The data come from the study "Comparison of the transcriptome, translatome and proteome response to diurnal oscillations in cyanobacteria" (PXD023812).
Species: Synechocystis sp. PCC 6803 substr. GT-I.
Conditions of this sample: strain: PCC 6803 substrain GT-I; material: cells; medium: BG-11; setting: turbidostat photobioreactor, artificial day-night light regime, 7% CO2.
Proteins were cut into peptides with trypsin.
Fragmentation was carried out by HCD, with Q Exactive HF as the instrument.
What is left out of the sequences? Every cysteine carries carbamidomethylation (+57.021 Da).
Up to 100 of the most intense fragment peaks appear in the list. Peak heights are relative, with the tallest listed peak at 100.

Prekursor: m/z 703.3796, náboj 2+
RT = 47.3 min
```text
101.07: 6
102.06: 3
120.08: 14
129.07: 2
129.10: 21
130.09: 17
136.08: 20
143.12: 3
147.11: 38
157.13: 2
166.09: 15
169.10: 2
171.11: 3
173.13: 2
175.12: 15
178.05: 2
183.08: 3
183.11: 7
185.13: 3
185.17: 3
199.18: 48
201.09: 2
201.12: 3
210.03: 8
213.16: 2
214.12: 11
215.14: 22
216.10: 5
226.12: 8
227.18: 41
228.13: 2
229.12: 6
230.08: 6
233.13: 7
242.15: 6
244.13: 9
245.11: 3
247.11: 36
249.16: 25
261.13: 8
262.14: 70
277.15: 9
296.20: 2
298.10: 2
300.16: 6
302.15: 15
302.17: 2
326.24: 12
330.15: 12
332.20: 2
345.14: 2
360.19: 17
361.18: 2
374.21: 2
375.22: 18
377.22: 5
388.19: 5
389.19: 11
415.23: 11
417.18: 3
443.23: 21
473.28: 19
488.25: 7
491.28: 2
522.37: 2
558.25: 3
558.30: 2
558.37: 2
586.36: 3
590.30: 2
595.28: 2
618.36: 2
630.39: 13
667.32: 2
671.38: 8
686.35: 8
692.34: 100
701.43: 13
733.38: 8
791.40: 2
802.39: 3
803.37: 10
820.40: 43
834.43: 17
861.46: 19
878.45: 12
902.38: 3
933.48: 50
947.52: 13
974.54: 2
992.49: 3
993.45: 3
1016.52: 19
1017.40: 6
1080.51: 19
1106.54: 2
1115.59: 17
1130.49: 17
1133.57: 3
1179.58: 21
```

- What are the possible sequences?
  LIVM[Oxidation]IQPSFGER
Certainty: 0.99

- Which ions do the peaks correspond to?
  Imm-Q (101.07), Imm-E (102.06), Imm-F (120.08), y1 (175.12), a2 (199.18), b2 (227.18), b3 (326.24), IVM[Oxidation] internal (360.19), y3 (361.18), M[Oxidation]IQ internal (389.19), b4 (473.28), VM[Oxidation]IQ internal (488.25), b5-CH4SO (522.37), y10-CH4SO 2+ (558.30), a5 (558.37), b5 (586.36), y10 2+ (590.30), y5 (595.28), p-CH4SO 2+ (671.38), y6 (692.34), y7-H2O (802.39), y7-NH3 (803.37), y7 (820.40), y8 (933.48), y9-CH4SO (1016.52), y9 (1080.51), y10-CH4SO (1115.59), y10 (1179.58)

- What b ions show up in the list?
  b2, b3, b4 and b5.

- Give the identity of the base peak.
  It is y6 at m/z 692.34: the last 6 residues (PSFGER), charge 1+.

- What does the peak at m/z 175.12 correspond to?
  You are looking at y1 at m/z 175.12, which corresponds to the last residue (R), charge 1+.

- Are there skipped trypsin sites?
  No site was missed.